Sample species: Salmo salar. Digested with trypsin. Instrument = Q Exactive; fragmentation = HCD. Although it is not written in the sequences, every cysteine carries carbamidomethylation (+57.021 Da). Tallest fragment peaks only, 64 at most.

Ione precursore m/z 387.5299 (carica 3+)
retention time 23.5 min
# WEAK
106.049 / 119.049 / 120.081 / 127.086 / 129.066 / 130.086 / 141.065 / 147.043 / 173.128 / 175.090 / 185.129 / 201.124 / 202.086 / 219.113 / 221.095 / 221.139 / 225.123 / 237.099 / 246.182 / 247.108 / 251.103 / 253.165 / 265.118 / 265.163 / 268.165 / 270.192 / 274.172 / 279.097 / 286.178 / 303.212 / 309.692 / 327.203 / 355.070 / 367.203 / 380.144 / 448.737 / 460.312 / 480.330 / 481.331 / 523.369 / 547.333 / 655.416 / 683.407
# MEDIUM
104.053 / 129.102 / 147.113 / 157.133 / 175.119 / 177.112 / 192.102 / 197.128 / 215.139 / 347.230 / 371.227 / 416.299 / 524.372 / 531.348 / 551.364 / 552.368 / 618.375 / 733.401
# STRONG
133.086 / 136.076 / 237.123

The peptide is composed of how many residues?
Peptide length = 9 residues.

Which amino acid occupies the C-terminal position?
R (arginine).

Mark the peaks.
y1 at 175.119, y2 at 303.212, y3 at 416.299, y4 at 547.333, y4(2+) at 274.172, y5 at 618.375, y5(2+) at 309.692, y6 at 733.401, y6(2+) at 367.203, y7(2+) at 448.737, b2 at 265.118, b2-H2O at 247.108, a2 at 237.123, internal TYD at 380.144, Imm-M at 104.053, Imm-Y at 136.076

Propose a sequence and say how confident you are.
{"YTYDAMLKR": 0.99}

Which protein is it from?
Ependymin (EPD, B9ELZ0), residues 45 to 53.

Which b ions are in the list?
b2.

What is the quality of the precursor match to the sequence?
The calculated m/z is 387.5305, so the error is -1.5 ppm.